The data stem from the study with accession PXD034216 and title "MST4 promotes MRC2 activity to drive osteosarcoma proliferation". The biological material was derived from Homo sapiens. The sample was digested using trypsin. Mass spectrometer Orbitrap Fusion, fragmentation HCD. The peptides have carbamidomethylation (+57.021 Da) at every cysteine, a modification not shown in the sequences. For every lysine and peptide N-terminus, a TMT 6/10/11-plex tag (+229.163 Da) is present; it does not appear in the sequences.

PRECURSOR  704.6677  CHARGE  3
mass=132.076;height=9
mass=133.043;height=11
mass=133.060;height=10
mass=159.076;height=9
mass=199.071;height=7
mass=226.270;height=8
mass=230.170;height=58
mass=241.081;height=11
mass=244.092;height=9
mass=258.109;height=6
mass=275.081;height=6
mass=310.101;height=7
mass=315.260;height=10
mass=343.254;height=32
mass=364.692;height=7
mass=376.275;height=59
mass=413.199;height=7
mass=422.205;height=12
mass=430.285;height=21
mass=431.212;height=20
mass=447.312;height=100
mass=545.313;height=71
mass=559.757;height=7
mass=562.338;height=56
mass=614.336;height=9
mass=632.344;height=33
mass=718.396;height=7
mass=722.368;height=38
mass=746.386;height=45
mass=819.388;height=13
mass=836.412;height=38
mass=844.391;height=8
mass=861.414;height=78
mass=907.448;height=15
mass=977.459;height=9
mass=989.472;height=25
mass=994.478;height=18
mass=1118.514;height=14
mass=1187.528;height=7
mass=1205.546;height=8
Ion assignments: {"y1 +K": 376.275, "y2 +A": 447.312, "y3 +D": 562.338, "y4 +C": 722.368, "y5 +N": 836.412, "y6 +A": 907.448, "y7 +S": 994.478, "b1 +I": 343.254, "b2 +S": 430.285, "b3 +D": 545.313, "b4 +S": 632.344, "b5 +N": 746.386, "b6 +D": 861.414, "b7 +Q": 989.472, "b8 +E": 1118.514, "b9 +S": 1205.546, "y5-NH3": 819.388, "y7-NH3": 977.459, "b4-H2O": 614.336, "b6-NH3": 844.391, "b9-H2O": 1187.528, "a1": 315.260, "a5": 718.396, "int(SA)": 159.076, "int(DQ)": 244.092, "int(QE)": 258.109, "int(NC)": 275.081, "immonium C(cam)": 133.043, "intact tag": 230.170}
Sequence: ISDSNDQESANCDAK
Confidence: 99%
Modified residues: only the fixed ones
Chemical formula: C78[13C]8H140N22[15N]2O35S
Calculated monoisotopic mass: 2110.9843 Da
Mass error: -1.4 ppm
Intensity explained: 88%
Bond coverage: 14 of 14
Source protein: General transcription factor 3C polypeptide 3 (GTF3C3, Q9Y5Q9)
Position in protein: 596-610
Species: Homo sapiens
Precursor neutral mass: 2110.981 Da
Residues the ladder does not order: none